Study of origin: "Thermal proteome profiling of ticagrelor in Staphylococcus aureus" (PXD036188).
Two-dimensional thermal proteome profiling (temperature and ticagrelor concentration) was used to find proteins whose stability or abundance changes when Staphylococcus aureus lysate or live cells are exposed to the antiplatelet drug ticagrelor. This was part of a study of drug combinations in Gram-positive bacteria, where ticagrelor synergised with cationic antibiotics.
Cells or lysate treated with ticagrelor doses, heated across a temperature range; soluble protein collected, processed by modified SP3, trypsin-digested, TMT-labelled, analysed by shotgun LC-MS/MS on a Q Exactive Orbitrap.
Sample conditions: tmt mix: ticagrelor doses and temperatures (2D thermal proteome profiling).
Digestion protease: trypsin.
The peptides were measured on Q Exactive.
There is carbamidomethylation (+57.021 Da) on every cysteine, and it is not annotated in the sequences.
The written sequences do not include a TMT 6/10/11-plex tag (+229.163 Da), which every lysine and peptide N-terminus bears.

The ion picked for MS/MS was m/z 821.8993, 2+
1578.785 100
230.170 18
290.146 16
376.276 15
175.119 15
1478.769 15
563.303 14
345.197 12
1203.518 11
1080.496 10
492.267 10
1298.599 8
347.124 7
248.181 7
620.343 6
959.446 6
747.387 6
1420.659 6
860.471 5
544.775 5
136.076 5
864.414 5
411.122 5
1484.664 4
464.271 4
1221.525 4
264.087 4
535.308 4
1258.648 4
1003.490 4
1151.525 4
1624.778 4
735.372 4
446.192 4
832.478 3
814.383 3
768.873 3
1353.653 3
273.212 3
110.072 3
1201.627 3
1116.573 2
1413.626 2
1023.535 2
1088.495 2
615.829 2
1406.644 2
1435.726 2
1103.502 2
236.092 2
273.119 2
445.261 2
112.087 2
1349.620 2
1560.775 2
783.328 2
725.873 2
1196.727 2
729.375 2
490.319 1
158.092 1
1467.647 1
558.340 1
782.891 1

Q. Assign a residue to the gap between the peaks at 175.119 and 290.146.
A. That is a gap of 115.027, so it matches aspartate (D) (residue mass 115.027).

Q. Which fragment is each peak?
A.
- 230.170: cleaved tag
- 290.146: y2
- 175.119: y1
- 563.303: b3
- 345.197: b1
- 1080.496: y9
- 492.267: b2
- 1298.599: y11
- 747.387: b5
- 860.471: b6
- 136.076: imm. Y
- 464.271: a2
- 535.308: a3
- 1151.525: y10
- 832.478: a6
- 1353.653: b10
- 1023.535: b7
- 273.119: y2-17
- 112.087: imm. R-17
- 783.328: y6
- 729.375: b5-18
- 158.092: y1-17

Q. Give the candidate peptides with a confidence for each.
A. DFAPSIYQSDDR - high, 99%